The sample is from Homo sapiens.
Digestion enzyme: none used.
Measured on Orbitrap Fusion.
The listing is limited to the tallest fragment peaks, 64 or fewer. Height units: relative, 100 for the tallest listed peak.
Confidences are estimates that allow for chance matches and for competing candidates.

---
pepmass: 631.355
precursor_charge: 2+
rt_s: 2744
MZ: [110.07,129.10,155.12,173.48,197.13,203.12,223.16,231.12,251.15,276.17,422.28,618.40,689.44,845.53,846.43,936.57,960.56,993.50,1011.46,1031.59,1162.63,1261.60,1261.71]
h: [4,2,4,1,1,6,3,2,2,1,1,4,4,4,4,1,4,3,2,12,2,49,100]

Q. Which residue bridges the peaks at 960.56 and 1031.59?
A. Gap 71.03: alanine (A), residue mass 71.04.

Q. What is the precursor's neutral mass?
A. 1260.695 Da, where the mass equals 2 times (m/z − 1.00728).

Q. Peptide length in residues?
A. Its length is 12 residues.

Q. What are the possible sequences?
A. VMADGVAPVFKK (near certain)

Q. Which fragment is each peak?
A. 129.10 -> y1-H2O+, 203.12 -> a2+, 231.12 -> b2+, 422.28 -> y3+, 618.40 -> y5+, 689.44 -> y6+, 845.53 -> y8+, 960.56 -> y9+, 1031.59 -> y10+, 1162.63 -> y11+, 1261.71 -> precursor+

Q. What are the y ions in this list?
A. y3, y5, y6, y8, y9, y10 and y11.

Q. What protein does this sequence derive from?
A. WW domain-binding protein 4 (WBP4, O75554), residues 347 to 358.